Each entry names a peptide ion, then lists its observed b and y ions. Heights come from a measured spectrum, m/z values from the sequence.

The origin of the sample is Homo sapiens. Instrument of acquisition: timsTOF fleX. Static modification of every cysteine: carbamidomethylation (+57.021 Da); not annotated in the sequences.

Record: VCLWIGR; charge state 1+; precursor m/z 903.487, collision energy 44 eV
373.19 999 = b3
531.30 869 = y4
559.27 363 = b4
672.35 791 = b5
729.38 661 = b6

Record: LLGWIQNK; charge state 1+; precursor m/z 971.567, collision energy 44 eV
389.21 442 = y3
502.30 999 = y4
583.36 547 = b5
688.38 547 = y5
745.40 725 = y6
825.46 599 = b7

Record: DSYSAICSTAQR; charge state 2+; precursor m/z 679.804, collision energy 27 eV
366.13 999 = b3
453.16 389 = b4
475.26 810 = y4
524.20 820 = b5
562.29 579 = y5
637.28 778 = b6
722.33 704 = y6
797.31 358 = b7
835.41 915 = y7
906.45 368 = y8
993.48 883 = y9
1184.49 105 = b11

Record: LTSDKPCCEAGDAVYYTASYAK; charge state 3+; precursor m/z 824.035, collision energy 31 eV
417.20 448 = b4
468.25 371 = y4
581.75 442 = b10(2+)
640.33 538 = y6
667.77 999 = b12(2+)
703.29 749 = b13(2+)
752.82 391 = b14(2+)
803.39 371 = y7
915.89 365 = b16(2+)
963.41 455 = y17(2+)
966.41 544 = b17(2+)
966.46 340 = y8
1065.53 397 = y9
1128.48 128 = y20(2+)
1162.49 359 = b10
1162.50 544 = b21(2+)
1219.51 384 = b11
1251.59 416 = y11
1308.61 352 = y12
1405.57 58 = b13

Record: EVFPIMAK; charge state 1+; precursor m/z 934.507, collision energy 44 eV
349.19 472 = y3
462.27 702 = y4
559.33 746 = y5
706.40 999 = y6
717.36 680 = b6
788.40 736 = b7

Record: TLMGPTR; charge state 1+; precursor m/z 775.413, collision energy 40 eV
346.18 247 = b3
430.24 999 = y4
500.25 611 = b5
561.28 505 = y5
674.37 870 = y6

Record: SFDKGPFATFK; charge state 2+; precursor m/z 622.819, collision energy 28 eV
466.27 856 = y4
478.23 606 = b4
613.33 999 = y5
710.39 749 = y6
767.41 416 = y7
850.41 939 = b8
951.46 583 = b9

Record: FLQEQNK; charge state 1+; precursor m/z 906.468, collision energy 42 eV
389.21 400 = y3
389.22 434 = b3
518.26 186 = y4
518.26 317 = b4
646.32 999 = y5
646.32 448 = b5
760.36 413 = b6

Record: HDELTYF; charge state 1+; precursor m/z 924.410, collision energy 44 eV
253.09 999 = b2
329.15 94 = y2
382.14 384 = b3
495.22 529 = b4
543.28 615 = y4
596.27 589 = b5
672.32 77 = y5
759.33 376 = b6
787.35 341 = y6

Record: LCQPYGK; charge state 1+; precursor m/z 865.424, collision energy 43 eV
367.20 494 = y3
402.18 656 = b3
464.25 999 = y4
592.31 535 = y5
719.32 535 = b6
752.34 383 = y6